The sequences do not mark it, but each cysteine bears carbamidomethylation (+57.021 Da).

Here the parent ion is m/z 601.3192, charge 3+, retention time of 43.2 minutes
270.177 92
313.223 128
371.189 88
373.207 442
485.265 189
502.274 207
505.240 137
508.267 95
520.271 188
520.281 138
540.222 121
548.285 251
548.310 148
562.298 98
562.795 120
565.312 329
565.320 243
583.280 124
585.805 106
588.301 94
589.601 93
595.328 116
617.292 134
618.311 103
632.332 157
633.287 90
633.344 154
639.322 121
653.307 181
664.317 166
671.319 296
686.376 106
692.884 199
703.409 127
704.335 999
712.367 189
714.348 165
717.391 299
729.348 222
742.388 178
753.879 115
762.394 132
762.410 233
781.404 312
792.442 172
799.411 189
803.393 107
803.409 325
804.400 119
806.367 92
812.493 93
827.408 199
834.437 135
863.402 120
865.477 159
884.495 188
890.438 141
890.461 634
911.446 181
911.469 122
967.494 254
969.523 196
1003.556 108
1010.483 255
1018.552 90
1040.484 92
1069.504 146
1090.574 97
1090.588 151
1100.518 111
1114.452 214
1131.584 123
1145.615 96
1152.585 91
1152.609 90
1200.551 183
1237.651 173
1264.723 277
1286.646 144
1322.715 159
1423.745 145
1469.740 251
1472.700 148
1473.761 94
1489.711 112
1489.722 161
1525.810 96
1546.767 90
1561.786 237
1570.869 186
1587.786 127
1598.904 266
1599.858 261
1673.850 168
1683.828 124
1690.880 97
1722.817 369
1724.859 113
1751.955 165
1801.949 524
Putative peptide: KIADHFSIGAELFPEK
Confidence: very high, 99%
Chemical formula: C84H128N20O24; Error: -2.9 ppm; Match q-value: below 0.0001; Neutral mass: 1800.936 Da
Annotation: 313.223 b(3), 373.207 y(3), 485.265 b(9)++, 502.274 y(9)++, 520.281 y(4), 548.285 b(5)-NH3, 565.312 b(5), 595.328 parent-H2O+++, 712.367 b(6), 762.410 y(6), 781.404 b(7)-H2O, 799.411 b(7), 890.461 y(8), 969.523 b(9), 1003.556 y(9), 1090.574 y(10), 1152.585 b(11)-NH3, 1237.651 y(11), 1472.700 y(13)-NH3, 1489.722 y(13), 1673.850 y(15), 1801.949 parent

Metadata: Species of origin: Chryseobacterium nematophagum. Sample details: material: culture supernatant (secreted proteins); time: overnight culture; extract: TCA precipitation. Protease: trypsin. The instrument in this experiment was timsTOF HT.